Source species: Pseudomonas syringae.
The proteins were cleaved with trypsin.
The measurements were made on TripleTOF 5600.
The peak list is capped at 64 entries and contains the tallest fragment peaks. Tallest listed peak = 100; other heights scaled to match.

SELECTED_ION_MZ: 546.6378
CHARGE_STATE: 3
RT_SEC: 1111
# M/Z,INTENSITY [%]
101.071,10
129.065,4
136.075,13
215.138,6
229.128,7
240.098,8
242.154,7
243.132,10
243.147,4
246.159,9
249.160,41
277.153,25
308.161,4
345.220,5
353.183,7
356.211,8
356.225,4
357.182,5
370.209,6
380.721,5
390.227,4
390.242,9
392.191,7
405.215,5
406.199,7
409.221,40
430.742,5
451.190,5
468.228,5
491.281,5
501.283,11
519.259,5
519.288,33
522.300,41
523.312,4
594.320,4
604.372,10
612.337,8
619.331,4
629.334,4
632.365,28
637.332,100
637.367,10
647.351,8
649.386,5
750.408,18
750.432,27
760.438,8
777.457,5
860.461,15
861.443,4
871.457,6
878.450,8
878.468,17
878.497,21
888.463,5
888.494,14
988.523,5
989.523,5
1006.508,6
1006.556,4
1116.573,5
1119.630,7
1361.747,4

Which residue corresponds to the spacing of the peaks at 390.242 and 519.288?
The peaks are 129.046 apart, matching glutamate (E) with residue mass 129.043.

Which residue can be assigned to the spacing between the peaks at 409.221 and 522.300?
The peaks are 113.079 apart, matching leucine or isoleucine (L/I) with residue mass 113.084.

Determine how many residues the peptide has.
It contains 13 residues.

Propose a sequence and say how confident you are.
YILELQQLDLYAR
Confidence: almost certain

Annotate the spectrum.
246.159 is y2; 409.221 is y3; 522.300 is y4; 637.332 is y5; 750.408 is y6; 878.468 is y7; 1119.630 is y9; 1361.747 is y11; 277.153 is b2; 390.242 is b3; 519.288 is b4; 632.365 is b5; 760.438 is b6; 888.494 is b7; 1116.573 is b9; 229.128 is y2-NH3; 392.191 is y3-NH3; 619.331 is y5-H2O; 860.461 is y7-H2O; 861.443 is y7-NH3; 430.742 is y7-H2O++; 988.523 is y8-H2O; 989.523 is y8-NH3; 871.457 is b7-NH3; 249.160 is a2; 604.372 is a5; 370.209 is internal LQQ; 101.071 is imm(Q); 136.075 is imm(Y)

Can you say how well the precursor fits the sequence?
theoretical_mz=546.6348; error=+5.6 ppm.

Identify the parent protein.
Metal ABC transporter substrate-binding protein (YA0595_13370, A0AAW4DWG4), residues 163 to 175.

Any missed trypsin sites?
There are none.

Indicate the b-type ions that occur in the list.
b2, b3, b4, b5, b6, b7 and b9.